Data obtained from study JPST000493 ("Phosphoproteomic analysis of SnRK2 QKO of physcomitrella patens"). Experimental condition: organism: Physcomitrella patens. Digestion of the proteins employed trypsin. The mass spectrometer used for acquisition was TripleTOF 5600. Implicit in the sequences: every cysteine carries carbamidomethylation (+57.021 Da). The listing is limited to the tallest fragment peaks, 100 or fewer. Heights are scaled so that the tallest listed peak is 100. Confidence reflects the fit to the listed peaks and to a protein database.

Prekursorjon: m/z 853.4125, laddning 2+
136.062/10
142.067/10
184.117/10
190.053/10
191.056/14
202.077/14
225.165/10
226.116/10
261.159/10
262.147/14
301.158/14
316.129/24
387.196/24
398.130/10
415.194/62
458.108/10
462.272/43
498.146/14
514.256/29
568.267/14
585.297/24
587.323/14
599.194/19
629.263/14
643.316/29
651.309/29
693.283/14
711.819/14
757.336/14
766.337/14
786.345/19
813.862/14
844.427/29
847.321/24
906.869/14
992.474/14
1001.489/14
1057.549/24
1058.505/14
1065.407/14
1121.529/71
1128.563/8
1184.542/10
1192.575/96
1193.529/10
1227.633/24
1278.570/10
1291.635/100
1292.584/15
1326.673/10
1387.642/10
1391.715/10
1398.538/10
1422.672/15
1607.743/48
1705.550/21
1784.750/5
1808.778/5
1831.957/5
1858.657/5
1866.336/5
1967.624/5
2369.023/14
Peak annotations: 262.147: y2, 316.129: b3, 387.196: a4, 415.194: b4, 514.256: b5, 568.267: b6-NH3, 585.297: b6, 651.309: y5, 766.337: y6, 1121.529: y11, 1128.563: y12-CH4SO, 1184.542: b13-H2O, 1192.575: y12, 1227.633: y13-CH4SO, 1291.635: y13
Putative peptide: NSNVVAGGGAIDM(+15.99)ELSR - strong, 90%
Modifications: oxidation on M13; Formula: C68H116N22O27S; Monoisotopic mass: 1704.8101 Da; Error: +0.2 ppm; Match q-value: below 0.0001; Order not shown by the fragments: N1-N3, G7-I11, M13-L15, S16-R17